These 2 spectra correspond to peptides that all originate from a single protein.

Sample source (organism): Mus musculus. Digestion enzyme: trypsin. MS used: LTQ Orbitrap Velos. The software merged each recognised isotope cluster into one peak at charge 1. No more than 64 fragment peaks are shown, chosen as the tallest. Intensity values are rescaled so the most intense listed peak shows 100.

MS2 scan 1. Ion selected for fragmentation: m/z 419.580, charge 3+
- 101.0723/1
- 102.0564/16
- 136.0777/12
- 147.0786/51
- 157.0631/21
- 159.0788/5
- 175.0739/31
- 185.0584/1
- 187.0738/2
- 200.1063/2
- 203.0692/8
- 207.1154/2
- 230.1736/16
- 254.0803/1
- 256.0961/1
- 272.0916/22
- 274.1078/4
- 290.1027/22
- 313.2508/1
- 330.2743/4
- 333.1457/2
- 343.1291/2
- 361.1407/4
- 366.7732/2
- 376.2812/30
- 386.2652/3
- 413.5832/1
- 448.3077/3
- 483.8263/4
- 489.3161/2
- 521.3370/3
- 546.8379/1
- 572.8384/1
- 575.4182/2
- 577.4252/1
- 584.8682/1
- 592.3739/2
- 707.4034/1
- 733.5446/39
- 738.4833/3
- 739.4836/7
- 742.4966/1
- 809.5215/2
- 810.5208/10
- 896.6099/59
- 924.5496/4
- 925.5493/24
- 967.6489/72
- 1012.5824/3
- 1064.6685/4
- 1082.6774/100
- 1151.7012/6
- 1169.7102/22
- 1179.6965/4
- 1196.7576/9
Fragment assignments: 376.2812 is y1+ +K(tmt), 733.5446 is y2+ +K(tmt), 896.6099 is y3+ +Y, 967.6489 is y4+ +A, 1082.6774 is y5+ +D, 1169.7102 is y6+ +S, 175.0739 is b2+ +SS, 290.1027 is b3+ +D, 361.1407 is b4+ +A, 1064.6685 is y5-H2O+, 1151.7012 is y6-H2O+, 157.0631 is b2-H2O+, 272.0916 is b3-H2O+, 343.1291 is b4-H2O+, 147.0786 is a2+, 333.1457 is a4+, 413.5832 is prec-H2O+++, 159.0788 is int. DA-CO, 185.0584 is int. SD-H2O, 187.0738 is int. DA, 203.0692 is int. SD, 256.0961 is int. SDA-H2O, 274.1078 is int. SDA, 521.3370 is int. YK(tmt), 592.3739 is int. AYK(tmt), 707.4034 is int. DAYK(tmt), 136.0777 is Y immonium, 230.1736 is whole tag
Best candidate: SSDAYK(tmt)K(tmt)
How sure: 99%

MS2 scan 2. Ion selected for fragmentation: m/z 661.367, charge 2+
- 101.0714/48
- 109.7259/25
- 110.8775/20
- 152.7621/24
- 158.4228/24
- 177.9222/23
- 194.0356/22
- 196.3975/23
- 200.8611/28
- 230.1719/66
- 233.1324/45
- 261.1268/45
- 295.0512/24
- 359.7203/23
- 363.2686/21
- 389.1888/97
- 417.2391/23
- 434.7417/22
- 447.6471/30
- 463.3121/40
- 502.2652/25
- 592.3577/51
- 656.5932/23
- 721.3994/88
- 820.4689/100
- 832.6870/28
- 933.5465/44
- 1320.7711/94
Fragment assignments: 463.3121 is y2+ +SK(tmt), 592.3577 is y3+ +E, 721.3994 is y4+ +E, 820.4689 is y5+ +V, 933.5465 is y6+ +L, 261.1268 is b2+ +M(ox)L, 389.1888 is b3+ +Q, 233.1324 is a2+, 101.0714 is Q immonium, 230.1719 is whole tag
Best candidate: M(ox)LQLVEESK(tmt)
How sure: 99%

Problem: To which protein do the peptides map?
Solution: Synaptosomal-associated protein 25 (Snap25, P60879).

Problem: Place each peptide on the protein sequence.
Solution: MLQLVEESK (32-40), SSDAYKK (97-103).

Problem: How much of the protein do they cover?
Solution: Of 206 residues, they cover 16 (8%).